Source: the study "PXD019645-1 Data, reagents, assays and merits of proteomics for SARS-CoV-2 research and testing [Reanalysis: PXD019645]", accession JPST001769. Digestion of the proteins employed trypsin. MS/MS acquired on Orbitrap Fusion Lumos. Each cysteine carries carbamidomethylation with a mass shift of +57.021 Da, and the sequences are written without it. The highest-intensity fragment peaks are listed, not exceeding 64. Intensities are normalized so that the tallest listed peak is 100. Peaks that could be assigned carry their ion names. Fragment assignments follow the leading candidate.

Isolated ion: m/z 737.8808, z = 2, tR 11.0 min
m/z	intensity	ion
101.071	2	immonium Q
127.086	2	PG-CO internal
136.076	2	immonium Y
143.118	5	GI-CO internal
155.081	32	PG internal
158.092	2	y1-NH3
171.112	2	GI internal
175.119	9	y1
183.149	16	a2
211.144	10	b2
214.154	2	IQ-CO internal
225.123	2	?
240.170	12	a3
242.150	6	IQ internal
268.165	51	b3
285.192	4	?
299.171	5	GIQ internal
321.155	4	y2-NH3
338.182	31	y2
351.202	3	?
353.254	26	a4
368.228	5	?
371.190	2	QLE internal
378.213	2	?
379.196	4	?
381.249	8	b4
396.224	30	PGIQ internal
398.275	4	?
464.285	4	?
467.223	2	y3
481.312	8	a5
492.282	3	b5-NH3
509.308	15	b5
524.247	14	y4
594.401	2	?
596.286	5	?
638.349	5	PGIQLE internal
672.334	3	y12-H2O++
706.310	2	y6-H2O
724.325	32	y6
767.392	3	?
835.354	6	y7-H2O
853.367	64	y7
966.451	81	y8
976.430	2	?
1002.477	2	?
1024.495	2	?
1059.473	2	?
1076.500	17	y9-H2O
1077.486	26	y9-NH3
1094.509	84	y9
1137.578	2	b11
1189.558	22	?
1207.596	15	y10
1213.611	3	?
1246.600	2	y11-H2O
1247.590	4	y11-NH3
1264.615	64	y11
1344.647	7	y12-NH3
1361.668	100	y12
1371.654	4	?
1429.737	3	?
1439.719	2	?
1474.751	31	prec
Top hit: LPGIQLEEAGEYR
Assignment confidence: secure
Modifications: none
Elemental formula: C65H103N17O22
Monoisotopic mass: 1473.7464 Da
Error: +0.5 ppm
Explained intensity: 92%
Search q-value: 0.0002
Residues whose order the peaks leave open: E8-A9